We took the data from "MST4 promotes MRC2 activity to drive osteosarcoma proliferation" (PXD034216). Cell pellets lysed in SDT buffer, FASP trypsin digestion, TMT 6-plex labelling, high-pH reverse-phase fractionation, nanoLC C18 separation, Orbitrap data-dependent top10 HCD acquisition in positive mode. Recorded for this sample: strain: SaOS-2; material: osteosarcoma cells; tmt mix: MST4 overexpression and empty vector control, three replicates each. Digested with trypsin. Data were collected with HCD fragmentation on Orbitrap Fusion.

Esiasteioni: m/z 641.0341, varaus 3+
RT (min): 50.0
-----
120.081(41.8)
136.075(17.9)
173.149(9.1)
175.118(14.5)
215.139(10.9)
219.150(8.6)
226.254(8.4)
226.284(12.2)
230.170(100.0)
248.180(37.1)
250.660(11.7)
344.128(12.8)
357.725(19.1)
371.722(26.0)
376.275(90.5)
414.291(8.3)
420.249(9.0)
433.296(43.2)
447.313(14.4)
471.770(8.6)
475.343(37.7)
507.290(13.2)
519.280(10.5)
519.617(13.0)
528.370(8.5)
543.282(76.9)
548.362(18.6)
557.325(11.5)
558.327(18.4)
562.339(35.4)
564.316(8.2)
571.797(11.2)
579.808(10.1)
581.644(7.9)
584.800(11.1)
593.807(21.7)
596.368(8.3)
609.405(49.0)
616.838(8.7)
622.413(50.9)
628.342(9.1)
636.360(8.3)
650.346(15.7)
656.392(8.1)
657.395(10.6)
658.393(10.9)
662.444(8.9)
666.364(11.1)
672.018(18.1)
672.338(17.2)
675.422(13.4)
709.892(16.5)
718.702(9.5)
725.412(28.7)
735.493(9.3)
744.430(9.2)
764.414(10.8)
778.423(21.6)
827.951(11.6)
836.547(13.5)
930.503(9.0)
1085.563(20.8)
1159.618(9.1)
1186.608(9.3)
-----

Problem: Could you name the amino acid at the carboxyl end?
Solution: Lysine (K)

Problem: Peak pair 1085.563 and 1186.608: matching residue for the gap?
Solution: Difference 101.045, in line with threonine (T) (residue mass 101.048).

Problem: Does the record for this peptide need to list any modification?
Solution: Yes, a TMT 6/10/11-plex tag on the N-terminus and a TMT 6/10/11-plex tag on K12.

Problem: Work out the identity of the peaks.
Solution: y(1) +K[TMT6plex] at 376.275, y(2) +V at 475.343, y(3) +F at 622.413, y(4) +I at 735.493, y(5) +T at 836.547, b(2)^2+ +[TMT6plex]-NR at 250.660, b(4)^2+ +LE at 371.722, b(5)^2+ +P at 420.249, b(7) +MD at 1085.563, b(7)^2+ at 543.282, b(8) +T at 1186.608, b(8)^2+ at 593.807, b(9)^2+ +I at 650.346, b(3)-NH3 at 596.368, b(4)-NH3 at 725.412, b(8)-H2O^2+ at 584.800, b(11)-H2O^2+ at 764.414, int PMD at 344.128, immonium F at 120.081, intact tag at 230.170

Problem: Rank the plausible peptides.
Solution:
  [TMT6plex]-NRLEPMDTIFVK[TMT6plex] | 99%

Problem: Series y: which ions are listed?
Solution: y1, y2, y3, y4 and y5.

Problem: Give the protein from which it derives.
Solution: Rho GTPase-activating protein 21 (ARHGAP21, Q5T5U3), residues 94 to 105.

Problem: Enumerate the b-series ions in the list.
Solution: b2, b4, b5, b7, b8 and b9.